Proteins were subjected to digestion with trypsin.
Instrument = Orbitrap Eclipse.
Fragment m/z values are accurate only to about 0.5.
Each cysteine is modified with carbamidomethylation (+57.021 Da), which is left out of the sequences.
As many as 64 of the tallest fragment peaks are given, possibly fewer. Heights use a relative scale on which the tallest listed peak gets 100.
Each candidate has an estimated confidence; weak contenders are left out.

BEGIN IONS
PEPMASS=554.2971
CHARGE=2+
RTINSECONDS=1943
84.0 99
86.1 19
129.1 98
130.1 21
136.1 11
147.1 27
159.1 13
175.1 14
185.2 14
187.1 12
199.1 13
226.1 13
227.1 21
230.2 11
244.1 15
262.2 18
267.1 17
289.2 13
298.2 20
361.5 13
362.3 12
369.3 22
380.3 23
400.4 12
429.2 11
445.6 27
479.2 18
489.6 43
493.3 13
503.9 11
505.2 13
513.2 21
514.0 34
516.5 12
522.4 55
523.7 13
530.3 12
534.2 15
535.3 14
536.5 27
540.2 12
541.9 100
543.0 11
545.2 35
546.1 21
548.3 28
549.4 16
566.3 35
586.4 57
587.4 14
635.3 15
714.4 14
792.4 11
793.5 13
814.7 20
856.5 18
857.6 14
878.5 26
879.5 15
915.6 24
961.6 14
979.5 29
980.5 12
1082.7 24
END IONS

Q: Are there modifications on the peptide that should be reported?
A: Yes, report oxidation on M6.

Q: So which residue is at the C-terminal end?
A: Lysine [K].

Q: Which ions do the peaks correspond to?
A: y1 +K at 147.1, y2 +D at 262.2, y4 +M(+15.99)I at 522.4, y5 +L at 635.3, y7 +GW at 878.5, y8 +T at 979.5, b2 +KT at 230.2, b5 +GWL at 586.4, b8 +M(+15.99)ID at 961.6, y1-H2O at 129.1, y2-H2O at 244.1, precursor-H2O++ at 545.2, immonium L/I at 86.1, immonium W at 159.1, b5 M+1 at 587.4, y7 M+1 at 879.5, y8 M+1 at 980.5

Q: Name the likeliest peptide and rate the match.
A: KTGWLM(+15.99)IDK (0.99)

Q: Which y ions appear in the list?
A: y1, y2, y4, y5, y7 and y8.

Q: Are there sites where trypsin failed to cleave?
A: The number of missed sites is 1: after K1.